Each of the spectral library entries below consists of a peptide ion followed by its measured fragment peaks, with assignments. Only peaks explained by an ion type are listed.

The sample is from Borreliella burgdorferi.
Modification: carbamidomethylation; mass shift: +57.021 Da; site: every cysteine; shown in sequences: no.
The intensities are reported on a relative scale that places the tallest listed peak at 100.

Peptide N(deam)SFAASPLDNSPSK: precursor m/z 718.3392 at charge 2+
120.081 94 <immonium F>
129.102 41 <y1-18>
147.113 13 <y1>
191.118 12 <FA-28 internal>
219.113 20 <FA internal>
331.199 28 <y3>
332.125 31 <b3-18>
350.136 13 <b3>
393.178 10 <a4>
403.162 10 <b4-18>
418.231 15 <y4>
421.173 13 <b4>
527.248 15 <PLDNS internal>
532.274 24 <y5>
647.301 20 <y6>
857.438 100 <y8>
927.449 10 <y9-17>
944.470 66 <y9>
997.496 9 <y10-18>
1015.509 47 <y10>
1086.545 29 <y11>
Match probability: 99%